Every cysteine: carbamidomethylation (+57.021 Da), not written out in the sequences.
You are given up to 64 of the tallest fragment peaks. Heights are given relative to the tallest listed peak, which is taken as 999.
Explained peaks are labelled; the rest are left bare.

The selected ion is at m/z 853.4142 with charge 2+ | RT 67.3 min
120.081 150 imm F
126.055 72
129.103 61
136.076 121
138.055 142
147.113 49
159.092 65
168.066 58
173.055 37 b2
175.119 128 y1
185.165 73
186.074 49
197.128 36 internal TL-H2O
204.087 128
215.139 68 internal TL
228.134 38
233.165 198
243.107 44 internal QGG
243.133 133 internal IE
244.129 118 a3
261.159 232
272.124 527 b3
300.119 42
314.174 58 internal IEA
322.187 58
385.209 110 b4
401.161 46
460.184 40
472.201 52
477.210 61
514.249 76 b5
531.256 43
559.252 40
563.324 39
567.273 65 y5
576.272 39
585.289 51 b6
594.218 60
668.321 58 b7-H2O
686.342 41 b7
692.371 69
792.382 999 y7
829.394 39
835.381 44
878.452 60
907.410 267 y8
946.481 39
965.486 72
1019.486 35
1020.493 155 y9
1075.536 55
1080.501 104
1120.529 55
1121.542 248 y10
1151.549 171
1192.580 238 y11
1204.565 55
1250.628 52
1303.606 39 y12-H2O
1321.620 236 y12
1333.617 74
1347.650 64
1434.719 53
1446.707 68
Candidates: {"DGVIEATLDPQGGFMR": 0.99}
PTMs: none
Formula: C73H116N20O25S
Calculated monoisotopic mass: 1704.8141 Da
Mass error: -0.2 ppm
Bonds covered: 10 of 15
From protein: PCI domain-containing protein (PSYICH_LOCUS8796, A0A9P0CZE2)
Location: 400-415
Species: Psylliodes chrysocephalus
Precursor neutral mass: 1704.814 Da
Stretches of unproven order: D1-G2, P10-Q11, G12-M15

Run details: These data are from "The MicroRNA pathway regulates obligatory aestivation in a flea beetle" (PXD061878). The sample comes from Psylliodes chrysocephalus. Recorded for this sample: material: whole body, adult females (pool of 4). Peptides were generated by digestion with trypsin. The spectra come from Q Exactive, and fragmentation was by HCD.